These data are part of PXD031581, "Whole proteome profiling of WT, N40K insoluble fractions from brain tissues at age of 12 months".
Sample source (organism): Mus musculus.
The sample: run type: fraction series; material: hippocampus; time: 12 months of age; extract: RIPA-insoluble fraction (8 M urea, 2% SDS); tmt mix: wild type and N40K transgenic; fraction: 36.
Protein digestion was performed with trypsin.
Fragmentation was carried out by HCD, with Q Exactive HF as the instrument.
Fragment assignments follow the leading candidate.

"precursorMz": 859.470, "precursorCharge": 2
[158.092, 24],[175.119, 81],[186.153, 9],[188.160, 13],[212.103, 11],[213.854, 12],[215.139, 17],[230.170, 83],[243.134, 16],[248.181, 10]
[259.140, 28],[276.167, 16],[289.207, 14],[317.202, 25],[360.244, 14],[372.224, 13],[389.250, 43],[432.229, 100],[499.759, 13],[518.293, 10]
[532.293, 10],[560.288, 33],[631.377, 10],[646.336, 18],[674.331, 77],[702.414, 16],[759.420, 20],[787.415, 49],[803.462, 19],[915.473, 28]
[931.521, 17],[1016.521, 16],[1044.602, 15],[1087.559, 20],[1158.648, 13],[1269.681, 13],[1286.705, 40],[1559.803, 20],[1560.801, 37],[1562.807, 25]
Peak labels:
mz,ion
175.12,y1+
276.17,y2+
389.25,y3+
518.29,y4+
631.38,y5+
702.41,y6+
803.46,y7+
931.52,y8+
1044.60,y9+
1158.65,y10+
1286.71,y11+
317.20,b1+
432.23,b2+
560.29,b3+
674.33,b4+
787.42,b5+
915.47,b6+
1016.52,b7+
1087.56,b8+
158.09,y1-NH3+
259.14,y2-NH3+
372.22,y3-NH3+
1269.68,y11-NH3+
289.21,a1+
532.29,a3+
646.34,a4+
759.42,a5+
215.14,int. LT
243.13,int. LE
230.17,tag ion
Top candidate: (tmt)-SDQNLQTALELTR (prob. 99%)
Modified residues: a TMT 6/10/11-plex tag on the N-terminus; Theoretical neutral mass: 1716.9209 Da; Explained intensity: 84%; Backbone bonds with an ion: 12 of 12; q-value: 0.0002; Neutral mass: 1716.925 Da; Residues whose order the peaks leave open: none